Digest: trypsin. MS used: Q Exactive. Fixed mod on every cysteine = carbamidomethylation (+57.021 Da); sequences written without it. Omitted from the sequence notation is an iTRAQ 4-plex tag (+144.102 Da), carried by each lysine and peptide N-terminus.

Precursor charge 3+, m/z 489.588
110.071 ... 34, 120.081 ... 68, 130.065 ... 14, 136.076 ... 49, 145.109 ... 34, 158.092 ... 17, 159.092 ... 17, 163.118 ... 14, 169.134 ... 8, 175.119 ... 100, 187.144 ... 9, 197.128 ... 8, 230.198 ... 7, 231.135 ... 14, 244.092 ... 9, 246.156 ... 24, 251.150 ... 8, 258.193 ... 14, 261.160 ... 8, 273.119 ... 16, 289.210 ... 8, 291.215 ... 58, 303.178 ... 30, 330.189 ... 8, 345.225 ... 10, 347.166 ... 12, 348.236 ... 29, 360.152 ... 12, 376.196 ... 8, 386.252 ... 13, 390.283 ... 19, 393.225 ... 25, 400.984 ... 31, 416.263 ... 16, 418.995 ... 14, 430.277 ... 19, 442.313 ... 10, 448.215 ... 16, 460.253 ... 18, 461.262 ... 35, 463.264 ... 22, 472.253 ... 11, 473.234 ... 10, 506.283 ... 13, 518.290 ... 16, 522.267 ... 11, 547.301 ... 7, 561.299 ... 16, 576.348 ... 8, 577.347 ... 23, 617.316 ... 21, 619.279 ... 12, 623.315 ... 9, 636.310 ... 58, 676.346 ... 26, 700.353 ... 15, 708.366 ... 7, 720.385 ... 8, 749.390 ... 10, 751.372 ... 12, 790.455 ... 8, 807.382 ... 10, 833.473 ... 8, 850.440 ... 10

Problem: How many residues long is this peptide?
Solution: 11 residues in total.

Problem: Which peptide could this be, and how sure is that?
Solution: SAWQTLNEFAR (very strong, 99%)

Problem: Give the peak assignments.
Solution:
ion	m/z
immonium F	120.081
intact tag	145.109
y1-NH3	158.092
immonium W	159.092
y1	175.119
y2	246.156
b2	303.178
y3-NH3	376.196
y3	393.225
a3	461.262
y4	522.267
b4	617.316
y5-NH3	619.279
y5	636.310
b5-H2O	700.353
y6	749.390
y7	850.440

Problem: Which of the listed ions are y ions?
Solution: y1, y2, y3, y4, y5, y6 and y7.

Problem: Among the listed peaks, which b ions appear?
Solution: b2 and b4.

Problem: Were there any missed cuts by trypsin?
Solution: None.

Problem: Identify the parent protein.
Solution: SEC23-interacting protein (Sec23ip, Q6NZC7), residues 878 to 888.